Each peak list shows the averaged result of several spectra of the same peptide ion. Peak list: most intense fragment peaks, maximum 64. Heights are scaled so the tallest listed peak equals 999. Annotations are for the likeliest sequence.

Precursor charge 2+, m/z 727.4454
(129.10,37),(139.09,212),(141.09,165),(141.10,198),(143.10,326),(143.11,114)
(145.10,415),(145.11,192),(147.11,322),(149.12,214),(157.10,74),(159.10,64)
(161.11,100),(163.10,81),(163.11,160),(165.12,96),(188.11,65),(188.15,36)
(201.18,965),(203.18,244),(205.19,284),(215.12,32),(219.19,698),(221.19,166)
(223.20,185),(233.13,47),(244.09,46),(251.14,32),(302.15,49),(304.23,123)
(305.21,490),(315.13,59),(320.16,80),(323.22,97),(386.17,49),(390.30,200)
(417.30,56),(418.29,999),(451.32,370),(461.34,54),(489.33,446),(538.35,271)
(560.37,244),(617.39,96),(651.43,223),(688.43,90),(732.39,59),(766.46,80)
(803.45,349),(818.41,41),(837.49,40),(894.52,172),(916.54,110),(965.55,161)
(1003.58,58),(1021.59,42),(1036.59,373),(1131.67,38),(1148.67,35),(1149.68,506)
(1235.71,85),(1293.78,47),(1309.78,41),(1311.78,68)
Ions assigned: [(244.09, "int(GAD)"), (305.21, "whole tag"), (315.13, "int(AGAD)"), (390.30, "a1"), (418.29, "b1"), (451.32, "y1"), (461.34, "a2"), (489.33, "b2"), (538.35, "y2"), (560.37, "b3"), (617.39, "b4"), (651.43, "y3"), (688.43, "b5"), (766.46, "y4"), (803.45, "b6"), (837.49, "y5"), (894.52, "y6"), (916.54, "b7"), (965.55, "y7"), (1003.58, "b8"), (1036.59, "y8")]
Peptide call: [+304.2054]-IAAGADISK[+304.2054]
Est. probability: 0.99
Theoretical neutral mass: 1452.8762 Da
Protein's organism: Escherichia coli
Stretches of unproven order: none

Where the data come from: Source organism: Escherichia coli. The fragments were produced by HCD.